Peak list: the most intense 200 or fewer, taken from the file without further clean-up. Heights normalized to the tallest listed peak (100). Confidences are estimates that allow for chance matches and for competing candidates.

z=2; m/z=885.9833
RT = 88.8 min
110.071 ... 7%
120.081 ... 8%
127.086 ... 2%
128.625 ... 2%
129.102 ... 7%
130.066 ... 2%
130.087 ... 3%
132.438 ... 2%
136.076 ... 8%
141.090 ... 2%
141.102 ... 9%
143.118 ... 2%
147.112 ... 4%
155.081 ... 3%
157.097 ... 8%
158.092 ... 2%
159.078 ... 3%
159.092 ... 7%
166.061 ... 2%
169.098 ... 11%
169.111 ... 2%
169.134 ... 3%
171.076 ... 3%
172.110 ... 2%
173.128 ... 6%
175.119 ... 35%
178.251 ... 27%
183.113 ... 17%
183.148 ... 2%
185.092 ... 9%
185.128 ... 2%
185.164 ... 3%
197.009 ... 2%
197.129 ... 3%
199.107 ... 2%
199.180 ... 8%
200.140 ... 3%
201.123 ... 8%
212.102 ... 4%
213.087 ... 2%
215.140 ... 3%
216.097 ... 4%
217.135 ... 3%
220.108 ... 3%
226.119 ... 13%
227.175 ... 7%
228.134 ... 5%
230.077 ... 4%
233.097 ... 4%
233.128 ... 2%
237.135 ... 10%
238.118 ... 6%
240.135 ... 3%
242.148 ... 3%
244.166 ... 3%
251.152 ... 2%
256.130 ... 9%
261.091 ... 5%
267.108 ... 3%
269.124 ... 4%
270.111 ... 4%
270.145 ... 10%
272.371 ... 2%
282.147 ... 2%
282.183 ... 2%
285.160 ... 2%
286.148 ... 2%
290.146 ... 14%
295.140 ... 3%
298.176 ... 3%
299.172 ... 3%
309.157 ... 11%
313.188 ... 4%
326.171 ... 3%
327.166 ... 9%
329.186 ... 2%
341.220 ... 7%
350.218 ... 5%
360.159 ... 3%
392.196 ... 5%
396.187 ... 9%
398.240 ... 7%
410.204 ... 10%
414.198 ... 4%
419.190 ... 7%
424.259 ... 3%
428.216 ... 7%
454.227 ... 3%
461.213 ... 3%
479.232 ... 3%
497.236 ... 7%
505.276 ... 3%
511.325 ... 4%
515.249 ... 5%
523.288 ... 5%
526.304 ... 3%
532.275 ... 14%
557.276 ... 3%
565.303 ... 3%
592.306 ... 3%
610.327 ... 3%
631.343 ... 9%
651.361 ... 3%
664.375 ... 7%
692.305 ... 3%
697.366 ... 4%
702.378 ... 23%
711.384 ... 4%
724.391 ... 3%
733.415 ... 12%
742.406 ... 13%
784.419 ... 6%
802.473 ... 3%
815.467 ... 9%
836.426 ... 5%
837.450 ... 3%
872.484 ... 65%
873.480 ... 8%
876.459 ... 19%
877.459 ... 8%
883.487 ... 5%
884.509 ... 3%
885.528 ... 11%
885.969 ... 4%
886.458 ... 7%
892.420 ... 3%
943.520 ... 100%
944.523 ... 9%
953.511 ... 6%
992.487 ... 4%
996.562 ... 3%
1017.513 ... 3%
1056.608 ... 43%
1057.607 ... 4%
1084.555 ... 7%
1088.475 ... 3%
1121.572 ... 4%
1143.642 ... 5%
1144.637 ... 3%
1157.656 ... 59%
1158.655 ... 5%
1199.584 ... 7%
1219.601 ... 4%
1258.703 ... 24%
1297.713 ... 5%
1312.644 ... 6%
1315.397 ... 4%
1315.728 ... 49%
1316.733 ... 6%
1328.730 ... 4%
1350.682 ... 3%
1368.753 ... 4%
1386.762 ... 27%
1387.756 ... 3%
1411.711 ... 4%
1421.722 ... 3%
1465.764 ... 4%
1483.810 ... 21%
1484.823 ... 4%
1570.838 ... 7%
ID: VTSPAGTTIAGLAVLEDR
Match confidence: 99%
Modified residues: none | Calculated mass: 1769.9523 Da
Annotated peaks:
ion	m/z
y9	943.520
y8	872.484
y11	1157.656
y13	1315.728
y10	1056.608
y1	175.119
y14	1386.762
y12	1258.703
y6	702.378
y15	1483.810
b2-H2O	183.113
y2	290.146
y4	532.275
y15++	742.406
internal PAG	226.119
y15-H2O++	733.415
internal PA	169.098
b3-H2O	270.145
internal PA-CO	141.102
internal SPA	256.130
y5	631.343
y9 isotope	944.523
internal PAGT	327.166
y7	815.467
internal SP	185.092
y8 isotope	873.480
b2	201.123
internal SP-CO	157.097
internal GLAV	341.220
y16	1570.838
internal PAGTT	428.216
y3	419.190
y13 isotope	1316.733
a2	173.128
internal SPA-H2O	238.118
y4-NH3	515.249
y13-H2O	1297.713
y11 isotope	1158.655
y14-H2O	1368.753
internal AGLA	313.188
y10 isotope	1057.607
y15 isotope	1484.823
internal IAG	242.148
y14 isotope	1387.756
internal GT	159.078
internal TI	215.140
internal TI-H2O	197.129
y1-NH3	158.092
internal IA	185.128

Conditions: Source organism: Moorella thermoacetica ATCC 39073. Recorded for this sample: strain: ATCC 39073. Protease used: trypsin. Spectra were recorded on Orbitrap Fusion Lumos using HCD fragmentation.